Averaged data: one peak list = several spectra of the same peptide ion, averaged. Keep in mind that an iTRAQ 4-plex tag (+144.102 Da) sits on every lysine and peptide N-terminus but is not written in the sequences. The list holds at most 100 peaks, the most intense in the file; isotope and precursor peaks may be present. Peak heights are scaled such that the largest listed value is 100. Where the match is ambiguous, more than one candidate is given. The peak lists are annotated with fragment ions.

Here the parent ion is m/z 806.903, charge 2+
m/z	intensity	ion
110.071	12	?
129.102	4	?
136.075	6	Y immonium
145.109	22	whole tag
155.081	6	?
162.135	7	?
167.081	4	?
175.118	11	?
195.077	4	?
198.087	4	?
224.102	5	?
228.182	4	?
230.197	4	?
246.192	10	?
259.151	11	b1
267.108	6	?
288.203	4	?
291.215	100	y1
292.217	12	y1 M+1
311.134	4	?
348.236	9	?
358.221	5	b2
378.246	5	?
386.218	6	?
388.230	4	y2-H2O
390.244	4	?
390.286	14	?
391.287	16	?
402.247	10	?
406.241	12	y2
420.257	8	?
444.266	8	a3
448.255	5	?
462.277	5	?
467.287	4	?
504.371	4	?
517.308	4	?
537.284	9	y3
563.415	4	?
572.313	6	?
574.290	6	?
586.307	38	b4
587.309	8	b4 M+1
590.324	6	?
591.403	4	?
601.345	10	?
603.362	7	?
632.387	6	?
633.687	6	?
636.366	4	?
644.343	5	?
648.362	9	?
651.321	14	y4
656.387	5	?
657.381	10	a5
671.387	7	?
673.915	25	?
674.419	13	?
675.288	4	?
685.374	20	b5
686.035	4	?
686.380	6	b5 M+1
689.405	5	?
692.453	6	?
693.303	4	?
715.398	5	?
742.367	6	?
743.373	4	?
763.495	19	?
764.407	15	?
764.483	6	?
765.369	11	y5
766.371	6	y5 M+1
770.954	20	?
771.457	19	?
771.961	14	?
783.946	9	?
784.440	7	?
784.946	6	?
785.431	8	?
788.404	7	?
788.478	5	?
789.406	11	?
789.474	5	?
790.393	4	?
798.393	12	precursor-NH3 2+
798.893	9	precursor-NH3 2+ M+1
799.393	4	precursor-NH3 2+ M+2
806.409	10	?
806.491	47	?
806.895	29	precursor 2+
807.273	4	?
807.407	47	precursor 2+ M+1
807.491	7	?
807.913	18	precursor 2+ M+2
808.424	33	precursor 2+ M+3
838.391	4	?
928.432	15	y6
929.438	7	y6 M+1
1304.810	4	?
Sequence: NVNNVYNNMDK [very strong, 99%]
Formula: C62[13C]6H109N19[15N]2O22S | Intensity explained: 45% | Backbone bonds with an ion: 9 of 10 | Order not shown by the fragments: none

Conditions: Origin (species): Plasmodium falciparum. The method of fragmentation was HCD.